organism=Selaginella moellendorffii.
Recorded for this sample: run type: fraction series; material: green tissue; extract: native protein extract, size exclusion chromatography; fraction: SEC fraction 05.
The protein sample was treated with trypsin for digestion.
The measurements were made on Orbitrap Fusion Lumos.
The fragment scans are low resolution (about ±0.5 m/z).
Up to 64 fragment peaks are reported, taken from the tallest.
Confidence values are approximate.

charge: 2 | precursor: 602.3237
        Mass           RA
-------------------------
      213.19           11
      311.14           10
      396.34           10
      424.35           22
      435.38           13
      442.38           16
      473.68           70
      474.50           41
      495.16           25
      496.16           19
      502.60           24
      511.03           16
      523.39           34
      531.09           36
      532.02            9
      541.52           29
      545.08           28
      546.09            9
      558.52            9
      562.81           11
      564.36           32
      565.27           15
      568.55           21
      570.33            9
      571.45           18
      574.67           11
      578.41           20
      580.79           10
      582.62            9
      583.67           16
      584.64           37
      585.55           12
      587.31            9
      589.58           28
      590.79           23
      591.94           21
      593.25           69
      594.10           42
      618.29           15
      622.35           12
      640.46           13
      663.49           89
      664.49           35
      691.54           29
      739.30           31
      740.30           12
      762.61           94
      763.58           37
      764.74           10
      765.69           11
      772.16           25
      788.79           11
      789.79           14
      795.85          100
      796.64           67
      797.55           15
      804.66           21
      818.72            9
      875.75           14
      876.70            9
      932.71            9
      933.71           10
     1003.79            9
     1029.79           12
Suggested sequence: EAAGLVVEM[+15.9949]IR (99%)
Modified residues: oxidation on M9 | Elemental formula: C51H90N14O17S | Error: -0.1 ppm | Share of listed intensity explained: 38% | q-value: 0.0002 | Protein: RuvB-like helicase (SELMODRAFT_231785, D8R4G5) | Order not shown by the fragments: E1-A2, M9-I10
Assignments:
435.38: y3 +M[+15.9949]IR
564.36: y4 +E
663.49: y5 +V
762.61: y6 +V
875.75: y7 +L
932.71: y8 +G
1003.79: y9 +A
502.60: y9²⁺
442.38: b5
541.52: b6 +V
640.46: b7 +V
1029.79: b10 +EM[+15.9949]I
311.14: b4-H2O
424.35: b5-H2O
523.39: b6-H2O
593.25: prec-H2O²⁺
565.27: y4 13C
664.49: y5 13C
763.58: y6 13C
876.70: y7 13C